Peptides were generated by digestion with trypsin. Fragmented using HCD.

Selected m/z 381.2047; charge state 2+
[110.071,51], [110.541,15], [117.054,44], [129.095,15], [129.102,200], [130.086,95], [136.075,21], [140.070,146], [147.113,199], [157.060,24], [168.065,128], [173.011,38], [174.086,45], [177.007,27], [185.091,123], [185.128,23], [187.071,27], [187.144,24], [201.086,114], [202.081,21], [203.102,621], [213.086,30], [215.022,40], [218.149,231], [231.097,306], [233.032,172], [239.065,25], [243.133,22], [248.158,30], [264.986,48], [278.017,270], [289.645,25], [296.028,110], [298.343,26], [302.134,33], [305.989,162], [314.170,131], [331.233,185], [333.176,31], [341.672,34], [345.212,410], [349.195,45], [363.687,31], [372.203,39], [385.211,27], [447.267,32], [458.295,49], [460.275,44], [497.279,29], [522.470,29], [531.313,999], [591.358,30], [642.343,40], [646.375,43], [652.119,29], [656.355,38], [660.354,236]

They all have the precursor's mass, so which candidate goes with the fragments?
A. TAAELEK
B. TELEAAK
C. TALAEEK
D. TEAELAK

Best fit: D

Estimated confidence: 99%
Ions assigned: 147.11 y1; 218.15 y2; 331.23 y3; 460.28 y4; 531.31 y5; 660.35 y6; 231.10 b2; 302.13 b3; 129.10 y1-H2O; 130.09 y1-NH3; 642.34 y6-H2O; 213.09 b2-H2O; 203.10 a2; 372.20 precursor-H2O(2+); 185.13 LA internal; 201.09 EA internal; 243.13 EL internal; 314.17 AEL internal